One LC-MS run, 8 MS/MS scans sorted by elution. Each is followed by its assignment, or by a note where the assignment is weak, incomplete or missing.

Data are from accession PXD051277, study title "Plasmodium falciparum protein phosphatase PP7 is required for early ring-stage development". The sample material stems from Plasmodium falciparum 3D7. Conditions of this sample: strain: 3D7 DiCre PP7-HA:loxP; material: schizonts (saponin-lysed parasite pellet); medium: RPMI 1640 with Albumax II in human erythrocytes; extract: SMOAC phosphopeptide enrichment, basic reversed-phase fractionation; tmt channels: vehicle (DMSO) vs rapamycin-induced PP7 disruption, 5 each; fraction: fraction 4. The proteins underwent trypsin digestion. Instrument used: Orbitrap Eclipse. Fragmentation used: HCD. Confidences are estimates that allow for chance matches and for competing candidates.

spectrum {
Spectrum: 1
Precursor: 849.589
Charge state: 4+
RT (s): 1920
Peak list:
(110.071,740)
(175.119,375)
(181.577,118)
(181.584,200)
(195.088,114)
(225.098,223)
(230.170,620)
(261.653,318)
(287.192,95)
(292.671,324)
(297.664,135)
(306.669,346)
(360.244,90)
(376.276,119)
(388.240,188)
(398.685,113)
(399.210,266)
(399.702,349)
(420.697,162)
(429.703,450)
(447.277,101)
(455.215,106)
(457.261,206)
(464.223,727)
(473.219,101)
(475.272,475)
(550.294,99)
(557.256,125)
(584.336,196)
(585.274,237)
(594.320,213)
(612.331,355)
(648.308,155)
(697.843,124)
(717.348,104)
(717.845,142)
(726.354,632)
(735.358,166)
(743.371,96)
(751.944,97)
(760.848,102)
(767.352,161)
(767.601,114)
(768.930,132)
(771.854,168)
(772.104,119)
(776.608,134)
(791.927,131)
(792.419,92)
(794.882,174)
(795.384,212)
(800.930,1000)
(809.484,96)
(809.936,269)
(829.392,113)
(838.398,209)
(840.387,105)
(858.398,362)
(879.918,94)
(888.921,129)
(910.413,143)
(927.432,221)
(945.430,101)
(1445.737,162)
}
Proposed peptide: [+229.1629]-GTSHMDSS[+79.9663]S[+79.9663]NQTSHGVIS[+79.9663]ADEGRGEHSR 75%; or [+229.1629]-GTSHMDSS[+79.9663]SNQT[+79.9663]SHGVIS[+79.9663]ADEGRGEHSR 10%; or [+229.1629]-GTSHMDSSS[+79.9663]NQT[+79.9663]SHGVIS[+79.9663]ADEGRGEHSR 5%
Localization is not certain.
Protein: Glideosome-associated protein 40, putative (PF3D7_0515700, Q8I3V1)
Protein's organism: Plasmodium falciparum
Peaks accounted for, assuming the first: {"imm. H": 110.071, "y(1)": 175.119, "internal HG": 195.088, "internal SH": 225.098, "cleaved tag": 230.170, "b(1)": 287.192, "b(4)-H2O 2+": 297.664, "b(4) 2+": 306.669, "a(2)": 360.244, "b(2)": 388.240, "y(3)": 399.210, "y(7) 2+": 399.702, "b(6)-H2O 2+": 420.697, "b(6) 2+": 429.703, "a(3)": 447.277, "y(8)-H2O 2+": 455.215, "b(3)-H2O": 457.261, "y(8) 2+": 464.223, "b(7) 2+": 473.219, "b(3)": 475.272, "y(10) 2+": 557.256, "a(4)": 584.336, "y(5)": 585.274, "b(4)-H2O": 594.320, "b(4)": 612.331, "y(12)-H3PO4 2+": 648.308, "y(13)-H3PO4 2+": 697.843, "y(14)-H3PO4 2+": 726.354, "b(5)": 743.371, "y(15)-H3PO4 2+": 794.882, "y(15)-H3PO4 2+ iso1": 795.384, "y(16)-H3PO4 2+": 838.398, "b(6)-H2O": 840.387, "b(6)": 858.398, "y(17)-H3PO4 2+": 888.921, "y(8)-NH3": 910.413, "y(8)": 927.432, "b(7)": 945.430}

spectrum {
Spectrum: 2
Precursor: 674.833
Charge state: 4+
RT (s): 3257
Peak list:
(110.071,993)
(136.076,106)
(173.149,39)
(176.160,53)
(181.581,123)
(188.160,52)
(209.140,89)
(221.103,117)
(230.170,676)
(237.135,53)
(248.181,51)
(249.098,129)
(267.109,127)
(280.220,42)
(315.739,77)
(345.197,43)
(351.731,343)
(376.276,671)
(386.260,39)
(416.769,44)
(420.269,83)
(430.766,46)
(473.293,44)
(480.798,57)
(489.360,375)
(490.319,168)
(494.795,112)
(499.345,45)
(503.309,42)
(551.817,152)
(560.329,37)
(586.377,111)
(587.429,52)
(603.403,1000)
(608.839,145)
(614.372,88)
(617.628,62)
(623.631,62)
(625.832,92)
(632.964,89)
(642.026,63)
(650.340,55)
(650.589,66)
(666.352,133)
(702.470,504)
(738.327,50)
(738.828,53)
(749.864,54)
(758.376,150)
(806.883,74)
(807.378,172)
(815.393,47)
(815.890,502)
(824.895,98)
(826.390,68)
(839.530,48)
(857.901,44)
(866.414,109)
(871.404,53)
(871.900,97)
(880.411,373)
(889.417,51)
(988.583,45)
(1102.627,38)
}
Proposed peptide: [+229.1629]-K[+229.1629]N[+0.9840]GTQNNDS[+79.9663]DDEHVNLK[+229.1629] 90%
Elemental formula: C100[13C]12H182N28[15N]3O43P
Protein: Adenylyl cyclase beta (PF3D7_0802600, C0H4R1)
Protein's organism: Plasmodium falciparum
Peaks accounted for: {"imm. H": 110.071, "internal HV-CO": 209.140, "cleaved tag": 230.170, "internal HV": 237.135, "internal EH-H2O": 249.098, "internal EH": 267.109, "b(2) 2+": 351.731, "y(1)": 376.276, "y(5) 2+": 420.269, "b(4) 2+": 430.766, "y(2)": 489.360, "b(5) 2+": 494.795, "b(6) 2+": 551.817, "y(3)-NH3": 586.377, "b(1)": 587.429, "y(3)": 603.403, "b(7) 2+": 608.839, "precursor-H3PO4 4+": 650.340, "precursor-H3PO4 4+ iso1": 650.589, "b(8) 2+": 666.352, "y(4)": 702.470, "b(10)-H3PO4 2+": 758.376, "b(11)-H3PO4 2+": 815.890, "y(5)": 839.530, "b(12)-H3PO4 2+": 880.411, "b(5)": 988.583, "b(6)": 1102.627}

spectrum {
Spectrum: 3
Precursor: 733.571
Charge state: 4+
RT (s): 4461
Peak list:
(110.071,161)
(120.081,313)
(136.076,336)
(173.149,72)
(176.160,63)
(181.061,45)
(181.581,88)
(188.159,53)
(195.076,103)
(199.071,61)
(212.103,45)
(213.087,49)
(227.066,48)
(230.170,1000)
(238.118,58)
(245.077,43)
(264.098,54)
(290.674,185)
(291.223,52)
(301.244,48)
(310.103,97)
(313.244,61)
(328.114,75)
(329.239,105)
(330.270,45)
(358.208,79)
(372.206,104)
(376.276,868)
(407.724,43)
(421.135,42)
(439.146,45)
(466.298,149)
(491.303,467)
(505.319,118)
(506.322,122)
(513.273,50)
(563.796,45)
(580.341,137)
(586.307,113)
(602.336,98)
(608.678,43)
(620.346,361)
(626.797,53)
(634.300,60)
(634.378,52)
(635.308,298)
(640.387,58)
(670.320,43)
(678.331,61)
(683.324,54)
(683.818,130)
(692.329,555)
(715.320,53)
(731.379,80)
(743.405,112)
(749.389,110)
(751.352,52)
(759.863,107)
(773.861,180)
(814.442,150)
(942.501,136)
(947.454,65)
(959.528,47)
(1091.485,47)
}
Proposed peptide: [+229.1629]-VHNYAQM[+15.9949]EDNYFET[+79.9663]DEEDK[+229.1629] 80%; or [+229.1629]-VHNYAQM[+15.9949]EDNY[+79.9663]FETDEEDK[+229.1629] 10%
Localization is not certain.
Protein: Chromodomain-helicase-DNA-binding protein 1 homolog, putative (PF3D7_1023900, Q8IJG6)
Protein's organism: Plasmodium falciparum
Peaks accounted for, assuming the first: {"imm. H": 110.071, "imm. F": 120.081, "imm. Y": 136.076, "internal ED-H2O": 227.066, "cleaved tag": 230.170, "internal ED": 245.077, "b(3) 2+": 290.674, "a(1)": 301.244, "b(1)": 329.239, "b(4) 2+": 372.206, "y(1)": 376.276, "b(5) 2+": 407.724, "b(2)": 466.298, "y(2)": 491.303, "b(3)": 580.341, "y(3)-H2O": 602.336, "y(3)": 620.346, "b(10)-H2O 2+": 715.320, "y(4)-H2O": 731.379, "b(4)": 743.405, "y(4)": 749.389, "b(5)": 814.442, "b(6)": 942.501, "y(6)-H3PO4": 947.454}

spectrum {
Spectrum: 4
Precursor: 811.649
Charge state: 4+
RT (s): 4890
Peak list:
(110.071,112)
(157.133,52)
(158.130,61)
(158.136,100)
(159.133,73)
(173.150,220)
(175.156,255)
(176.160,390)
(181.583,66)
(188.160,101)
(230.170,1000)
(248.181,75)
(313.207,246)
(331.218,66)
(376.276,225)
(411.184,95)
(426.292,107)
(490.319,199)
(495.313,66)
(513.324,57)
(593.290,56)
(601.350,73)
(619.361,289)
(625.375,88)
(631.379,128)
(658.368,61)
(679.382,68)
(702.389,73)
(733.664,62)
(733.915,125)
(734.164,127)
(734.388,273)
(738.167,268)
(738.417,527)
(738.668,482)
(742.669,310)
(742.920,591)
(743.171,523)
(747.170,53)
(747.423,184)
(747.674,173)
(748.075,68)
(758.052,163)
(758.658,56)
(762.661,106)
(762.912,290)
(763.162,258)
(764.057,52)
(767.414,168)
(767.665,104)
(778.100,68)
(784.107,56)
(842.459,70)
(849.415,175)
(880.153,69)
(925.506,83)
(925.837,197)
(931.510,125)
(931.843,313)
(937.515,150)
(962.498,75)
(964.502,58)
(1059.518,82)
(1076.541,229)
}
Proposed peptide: [+229.1629]-T[+79.9663]LSLT[+79.9663]HS[+79.9663]K[+229.1629]K[+229.1629]EDNIDDENK[+229.1629] 55%; or [+229.1629]-T[+79.9663]LS[+79.9663]LT[+79.9663]HSK[+229.1629]K[+229.1629]EDNIDDENK[+229.1629] 30%; or [+229.1629]-T[+79.9663]LS[+79.9663]LTHS[+79.9663]K[+229.1629]K[+229.1629]EDNIDDENK[+229.1629] 10%
Localization is not certain.
Protein: Nucleoside transporter 2 (PF3D7_0824400, Q8IB78)
Protein's organism: Plasmodium falciparum
Peaks accounted for, assuming the first: {"imm. H": 110.071, "cleaved tag": 230.170, "y(1)": 376.276, "b(1)": 411.184, "b(2)-H3PO4": 426.292, "y(2)": 490.319, "b(3)-H3PO4": 513.324, "b(3)-H2O": 593.290, "y(3)-H2O": 601.350, "y(3)": 619.361, "y(4)": 734.388, "y(5)": 849.415, "y(6)": 962.498, "y(7)-NH3": 1059.518, "y(7)": 1076.541}

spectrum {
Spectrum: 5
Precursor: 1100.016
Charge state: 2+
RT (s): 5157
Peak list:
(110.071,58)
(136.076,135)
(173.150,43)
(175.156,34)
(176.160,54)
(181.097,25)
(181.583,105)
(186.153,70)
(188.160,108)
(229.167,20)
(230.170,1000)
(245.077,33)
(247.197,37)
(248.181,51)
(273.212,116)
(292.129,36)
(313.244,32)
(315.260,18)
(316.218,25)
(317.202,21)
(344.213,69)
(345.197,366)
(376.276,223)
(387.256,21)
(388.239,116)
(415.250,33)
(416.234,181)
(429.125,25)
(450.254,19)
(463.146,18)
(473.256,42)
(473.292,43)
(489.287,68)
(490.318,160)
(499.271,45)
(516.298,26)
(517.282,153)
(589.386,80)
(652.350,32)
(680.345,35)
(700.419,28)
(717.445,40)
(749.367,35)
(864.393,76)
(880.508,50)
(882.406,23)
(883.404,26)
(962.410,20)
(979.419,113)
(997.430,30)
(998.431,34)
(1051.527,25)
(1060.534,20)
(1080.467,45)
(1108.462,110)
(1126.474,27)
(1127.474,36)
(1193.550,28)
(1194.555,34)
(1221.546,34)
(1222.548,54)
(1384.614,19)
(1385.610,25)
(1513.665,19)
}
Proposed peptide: [+229.1629]-N[+0.9840]ATY[+79.9663]SDDEIYQVNK[+229.1629] 85%
Elemental formula: C87[13C]8H146N19[15N]2O36P
Protein: BOS complex subunit TMEM147 (PF3D7_1007000, Q8IJX1)
Protein's organism: Plasmodium falciparum
Peaks accounted for: {"imm. Y": 136.076, "cleaved tag": 230.170, "a(1)": 317.202, "b(1)": 345.197, "y(1)": 376.276, "a(2)": 388.239, "b(2)": 416.234, "y(2)-NH3": 473.292, "a(3)": 489.287, "y(2)": 490.318, "b(3)-H2O": 499.271, "b(3)": 517.282, "y(3)": 589.386, "y(4)-NH3": 700.419, "y(4)": 717.445, "y(5)": 880.508, "y(12)-H2O 2+": 883.404}

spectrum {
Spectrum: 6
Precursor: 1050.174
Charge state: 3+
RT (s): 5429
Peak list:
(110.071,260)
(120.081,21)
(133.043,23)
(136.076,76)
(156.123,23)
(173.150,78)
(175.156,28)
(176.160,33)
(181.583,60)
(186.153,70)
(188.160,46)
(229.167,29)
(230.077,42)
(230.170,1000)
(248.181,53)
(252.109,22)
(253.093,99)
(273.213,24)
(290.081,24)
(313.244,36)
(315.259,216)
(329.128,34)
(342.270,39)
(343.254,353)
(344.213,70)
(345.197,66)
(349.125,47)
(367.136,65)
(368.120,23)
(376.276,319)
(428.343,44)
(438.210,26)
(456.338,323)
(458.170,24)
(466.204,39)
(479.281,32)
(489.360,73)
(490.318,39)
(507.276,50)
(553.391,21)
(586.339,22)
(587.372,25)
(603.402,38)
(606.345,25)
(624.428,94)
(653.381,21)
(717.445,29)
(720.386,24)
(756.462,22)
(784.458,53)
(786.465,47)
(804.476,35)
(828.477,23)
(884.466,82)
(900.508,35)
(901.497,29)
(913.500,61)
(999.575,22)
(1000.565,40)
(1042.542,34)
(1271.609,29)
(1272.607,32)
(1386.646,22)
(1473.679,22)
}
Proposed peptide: [+229.1629]-ILPAC[+57.0215]EENDN[+0.9840]S[+79.9663]IHDNVVNSNNIK[+229.1629] 60%; or [+229.1629]-ILPAC[+57.0215]EEN[+0.9840]DNS[+79.9663]IHDNVVNSNNIK[+229.1629] 15%; or [+229.1629]-ILPAC[+57.0215]EENDNS[+79.9663]IHDNVVNSNNIK[+229.1629] as its M+1 isotope 5%; or [+229.1629]-ILPAC[+57.0215]EENDNS[+79.9663]IHDN[+0.9840]VVNSNNIK[+229.1629] 5%
Either deamidation, or the instrument picked a heavier isotope.
Protein: serine--tRNA ligase (PF3D7_0717700, Q8IBS3)
Protein's organism: Plasmodium falciparum
Peaks accounted for, assuming the first: {"imm. H": 110.071, "imm. C(cam)": 133.043, "internal ND": 230.077, "cleaved tag": 230.170, "internal HD": 253.093, "internal C[+57.0215]E": 290.081, "a(1)": 315.259, "internal PAC[+57.0215]": 329.128, "b(1)": 343.254, "internal HDN": 367.136, "y(1)": 376.276, "a(2)": 428.343, "b(2)": 456.338, "internal PAC[+57.0215]E": 458.170, "internal HDNV": 466.204, "y(2)": 489.360, "b(3)": 553.391, "y(3)": 603.402, "b(4)": 624.428, "y(4)": 717.445, "a(5)": 756.462, "b(5)": 784.458, "y(5)-H2O": 786.465, "y(5)": 804.476, "y(6)-H2O": 900.508, "y(6)-NH3": 901.497, "b(6)": 913.500, "y(7)-H2O": 999.575, "y(7)-NH3": 1000.565, "b(7)": 1042.542, "b(9)": 1271.609, "b(9) iso1": 1272.607, "b(10)": 1386.646}

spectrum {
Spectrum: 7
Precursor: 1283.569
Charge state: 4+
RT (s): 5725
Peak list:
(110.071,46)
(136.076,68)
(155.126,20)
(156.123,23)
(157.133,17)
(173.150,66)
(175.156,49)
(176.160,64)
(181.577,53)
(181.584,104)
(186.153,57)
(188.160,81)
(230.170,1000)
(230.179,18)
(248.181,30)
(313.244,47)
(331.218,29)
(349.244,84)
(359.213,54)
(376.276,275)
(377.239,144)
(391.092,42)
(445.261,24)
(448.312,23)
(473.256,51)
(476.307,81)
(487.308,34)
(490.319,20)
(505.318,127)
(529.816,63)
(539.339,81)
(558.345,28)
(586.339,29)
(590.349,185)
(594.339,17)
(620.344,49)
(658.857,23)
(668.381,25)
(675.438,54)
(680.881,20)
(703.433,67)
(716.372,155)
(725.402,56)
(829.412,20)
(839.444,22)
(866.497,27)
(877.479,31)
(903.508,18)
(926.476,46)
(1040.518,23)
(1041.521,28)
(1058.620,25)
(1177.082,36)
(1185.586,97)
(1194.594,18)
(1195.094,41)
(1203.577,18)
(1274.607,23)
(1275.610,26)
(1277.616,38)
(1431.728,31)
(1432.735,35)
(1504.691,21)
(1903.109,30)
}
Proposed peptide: [+229.1629]-ENIK[+229.1629]DEEDPEAETNDK[+229.1629]S[+79.9663]NAS[+79.9663]NNIC[+57.0215]DDMYNSNGEYK[+229.1629] as its M+2 isotope 35%; or [+229.1629]-ENIK[+229.1629]DEEDPEAET[+79.9663]NDK[+229.1629]S[+79.9663]NASNNIC[+57.0215]DDMYNSNGEYK[+229.1629] as its M+2 isotope 20%; or [+229.1629]-ENIK[+229.1629]DEEDPEAET[+79.9663]NDK[+229.1629]SNAS[+79.9663]NNIC[+57.0215]DDMYNSNGEYK[+229.1629] as its M+2 isotope 20%
Localization is not certain.
Peaks accounted for, assuming the first: {"imm. Y": 136.076, "cleaved tag": 230.170, "a(1)": 331.218, "b(1)": 359.213, "y(1)": 376.276, "internal C[+57.0215]DD": 391.092, "a(2)": 445.261, "b(2)": 473.256, "b(5) 2+": 529.816, "y(2)": 539.339, "a(3)": 558.345, "b(3)": 586.339, "b(6) 2+": 594.339, "b(7) 2+": 658.857, "y(3)": 668.381, "b(8) 2+": 716.372, "y(4)": 725.402, "b(10) 2+": 829.412, "y(5)": 839.444, "y(6)": 926.476, "y(7)": 1040.518, "y(7) iso1": 1041.521, "b(5)": 1058.620, "y(8)": 1203.577, "b(8)": 1431.728, "b(8) iso1": 1432.735}

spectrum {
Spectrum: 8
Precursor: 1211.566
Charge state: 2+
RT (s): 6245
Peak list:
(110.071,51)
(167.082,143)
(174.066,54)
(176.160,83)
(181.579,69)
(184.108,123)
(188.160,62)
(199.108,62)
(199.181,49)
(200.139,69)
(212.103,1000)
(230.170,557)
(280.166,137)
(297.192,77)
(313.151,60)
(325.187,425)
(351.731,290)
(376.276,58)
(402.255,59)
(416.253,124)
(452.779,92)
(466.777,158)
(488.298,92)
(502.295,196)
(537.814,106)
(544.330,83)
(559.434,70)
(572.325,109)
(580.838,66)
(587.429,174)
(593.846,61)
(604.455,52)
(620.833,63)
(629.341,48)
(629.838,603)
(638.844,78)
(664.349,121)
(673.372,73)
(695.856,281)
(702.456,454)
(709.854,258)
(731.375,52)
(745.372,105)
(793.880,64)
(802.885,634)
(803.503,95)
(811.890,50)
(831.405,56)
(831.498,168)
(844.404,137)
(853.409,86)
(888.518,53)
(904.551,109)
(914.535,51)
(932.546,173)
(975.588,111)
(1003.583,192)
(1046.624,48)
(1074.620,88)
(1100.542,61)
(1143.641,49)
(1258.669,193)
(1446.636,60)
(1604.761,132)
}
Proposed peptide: [+229.1629]-K[+229.1629]DETAAS[+79.9663]DC[+57.0215]ADTPNILY 99%
Elemental formula: C94[13C]8H163N22[15N]2O39PS
Protein: Polyadenylate-binding protein (PF3D7_1224300, Q8I5H4)
Protein's organism: Plasmodium falciparum
Peaks accounted for: {"cleaved tag": 230.170, "internal TPN": 313.151, "internal PNI": 325.187, "a(1)": 559.434, "b(1)": 587.429, "b(8)-H3PO4 2+": 629.838, "b(2)": 702.456, "b(9)-H3PO4 2+": 709.854, "b(10)-H3PO4 2+": 745.372, "b(11)-H3PO4 2+": 802.885, "a(3)": 803.503, "b(3)": 831.498, "b(12)-H3PO4 2+": 853.409, "a(4)": 904.551, "b(4)-H2O": 914.535, "b(4)": 932.546, "a(5)": 975.588, "b(5)": 1003.583, "a(6)": 1046.624, "b(6)": 1074.620, "b(7)-H3PO4": 1143.641, "b(8)-H3PO4": 1258.669, "b(11)-H3PO4": 1604.761}